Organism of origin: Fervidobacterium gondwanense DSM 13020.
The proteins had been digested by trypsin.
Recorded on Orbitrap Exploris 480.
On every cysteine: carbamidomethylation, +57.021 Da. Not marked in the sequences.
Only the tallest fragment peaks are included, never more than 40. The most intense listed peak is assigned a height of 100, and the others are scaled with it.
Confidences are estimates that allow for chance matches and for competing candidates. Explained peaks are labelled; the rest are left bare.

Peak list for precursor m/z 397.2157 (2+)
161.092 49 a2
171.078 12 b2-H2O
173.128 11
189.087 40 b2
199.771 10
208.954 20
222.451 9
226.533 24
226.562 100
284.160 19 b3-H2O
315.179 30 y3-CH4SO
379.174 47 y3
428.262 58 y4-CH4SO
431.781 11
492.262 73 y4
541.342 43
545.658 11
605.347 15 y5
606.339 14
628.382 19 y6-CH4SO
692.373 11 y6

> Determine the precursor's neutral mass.
792.417 Da = 2 × (m/z − 1.00728).

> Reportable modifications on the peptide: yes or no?
Yes, it carries oxidation on M6.

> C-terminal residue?
Arginine, written R.

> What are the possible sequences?
TSILGM(+15.99)R
P(correct): 0.99

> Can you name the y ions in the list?
y3, y4, y5 and y6.

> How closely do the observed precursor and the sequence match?
Theoretical m/z 397.2155; mass error +0.6 ppm.

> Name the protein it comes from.
Ig-like domain-containing protein (SAMN02745226_01889, A0A1M7TDV6), residues 270 to 276.